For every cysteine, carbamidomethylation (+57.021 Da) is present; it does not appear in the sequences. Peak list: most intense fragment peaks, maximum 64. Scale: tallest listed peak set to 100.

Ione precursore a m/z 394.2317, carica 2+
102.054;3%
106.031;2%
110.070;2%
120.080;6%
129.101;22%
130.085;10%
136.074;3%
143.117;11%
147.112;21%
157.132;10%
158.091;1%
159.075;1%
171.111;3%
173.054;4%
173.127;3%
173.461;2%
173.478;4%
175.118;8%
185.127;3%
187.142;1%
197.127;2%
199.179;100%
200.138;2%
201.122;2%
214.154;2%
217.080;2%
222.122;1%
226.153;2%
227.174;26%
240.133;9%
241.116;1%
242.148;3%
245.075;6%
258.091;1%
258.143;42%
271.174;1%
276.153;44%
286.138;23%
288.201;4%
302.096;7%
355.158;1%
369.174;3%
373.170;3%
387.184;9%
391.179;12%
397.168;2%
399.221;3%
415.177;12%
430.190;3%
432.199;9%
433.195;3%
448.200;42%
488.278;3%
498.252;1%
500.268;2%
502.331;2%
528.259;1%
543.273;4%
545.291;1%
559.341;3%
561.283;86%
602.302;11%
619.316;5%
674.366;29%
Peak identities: 147.112 y1, 276.153 y2, 391.179 y3, 448.200 y4, 561.283 y5, 674.366 y6, 227.174 b2, 129.101 y1-H2O, 130.085 y1-NH3, 258.143 y2-H2O, 373.170 y3-H2O, 430.190 y4-H2O, 543.273 y5-H2O, 199.179 a2, 143.117 internal-LG-CO, 171.111 internal-LG, 173.054 internal-GD, 217.080 internal-DE-CO, 245.075 internal-DE, 286.138 internal-LGD, 302.096 internal-GDE, 399.221 internal-LLGD, 415.177 internal-LGDE, 102.054 Imm-E
Putative IDs:
1) LLLGDEK - 0.95
Bond coverage: 6 of 6; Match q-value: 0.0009; Precursor neutral mass: 786.449 Da; Residues whose order the peaks leave open: none

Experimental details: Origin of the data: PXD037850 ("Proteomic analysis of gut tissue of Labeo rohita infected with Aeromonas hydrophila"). Sample species: Labeo rohita. Conditions of this sample: material: intestine tissue; treatment: vehicle (PBS injection); time: 48 hours post infection. Proteolytic enzyme: trypsin. MS2 spectra: HCD, acquired on Orbitrap Fusion.